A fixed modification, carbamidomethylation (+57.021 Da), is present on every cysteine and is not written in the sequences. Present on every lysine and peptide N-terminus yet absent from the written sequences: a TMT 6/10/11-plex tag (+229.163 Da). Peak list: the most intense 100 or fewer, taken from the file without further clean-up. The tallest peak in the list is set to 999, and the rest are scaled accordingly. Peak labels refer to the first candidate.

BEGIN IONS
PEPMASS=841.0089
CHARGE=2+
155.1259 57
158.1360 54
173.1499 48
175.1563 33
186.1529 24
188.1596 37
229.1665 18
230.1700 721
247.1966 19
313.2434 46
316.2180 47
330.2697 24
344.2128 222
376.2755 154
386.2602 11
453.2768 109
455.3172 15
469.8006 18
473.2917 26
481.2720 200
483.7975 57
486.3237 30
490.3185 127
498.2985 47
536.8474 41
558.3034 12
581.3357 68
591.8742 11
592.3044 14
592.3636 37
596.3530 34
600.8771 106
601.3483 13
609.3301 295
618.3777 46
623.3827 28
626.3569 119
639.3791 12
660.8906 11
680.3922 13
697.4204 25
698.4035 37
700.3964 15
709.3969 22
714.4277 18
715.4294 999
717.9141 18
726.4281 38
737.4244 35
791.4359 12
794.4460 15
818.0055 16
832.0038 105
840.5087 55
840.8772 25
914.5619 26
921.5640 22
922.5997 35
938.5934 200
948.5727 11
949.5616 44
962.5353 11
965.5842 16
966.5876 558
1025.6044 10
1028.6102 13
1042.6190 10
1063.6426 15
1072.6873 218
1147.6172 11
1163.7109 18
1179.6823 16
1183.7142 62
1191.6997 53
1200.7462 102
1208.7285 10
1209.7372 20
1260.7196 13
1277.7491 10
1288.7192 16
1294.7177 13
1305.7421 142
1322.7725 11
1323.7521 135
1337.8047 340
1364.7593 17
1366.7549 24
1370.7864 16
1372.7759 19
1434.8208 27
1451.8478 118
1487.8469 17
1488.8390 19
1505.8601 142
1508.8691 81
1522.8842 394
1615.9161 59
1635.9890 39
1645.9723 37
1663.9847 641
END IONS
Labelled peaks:
whole tag 230.1700
a1+ 316.2180
b1+ 344.2128
y1+ 376.2755
a2+ 453.2768
internal KP 455.3172
y2-NH3+ 473.2917
b2+ 481.2720
b4++ 483.7975
internal QK 486.3237
y2+ 490.3185
y5++ 536.8474
a3+ 581.3357
b3-NH3+ 592.3044
y6-NH3++ 592.3636
b6++ 596.3530
y6++ 600.8771
y3-NH3+ 601.3483
b3+ 609.3301
y3+ 618.3777
internal HQK 623.3827
y7-NH3++ 660.8906
y4-H2O+ 697.4204
y4-NH3+ 698.4035
y4+ 715.4294
p-H2O++ 832.0038
a4+ 938.5934
b4-H2O+ 948.5727
b4-NH3+ 949.5616
b4+ 966.5876
b5+ 1063.6426
y5+ 1072.6873
a6+ 1163.7109
y6-NH3+ 1183.7142
b6+ 1191.6997
y6+ 1200.7462
a7+ 1277.7491
b7-NH3+ 1288.7192
b7+ 1305.7421
y7+ 1337.8047
Proposed sequence: NHQKPQNK (0.99)
PTMs: only the fixed ones | Chemical formula: C65[13C]12H128N19[15N]3O19 | Calculated mass: 1680.0040 Da | Explained intensity: 65% | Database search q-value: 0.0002 | Neutral mass: 1680.003 Da | Order not fixed by the main ion series: none

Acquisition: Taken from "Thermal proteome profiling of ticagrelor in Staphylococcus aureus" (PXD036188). Species of origin: Staphylococcus aureus. Sample details: tmt mix: ticagrelor doses and temperatures (2D thermal proteome profiling). Enzyme: trypsin. Recorded on Q Exactive.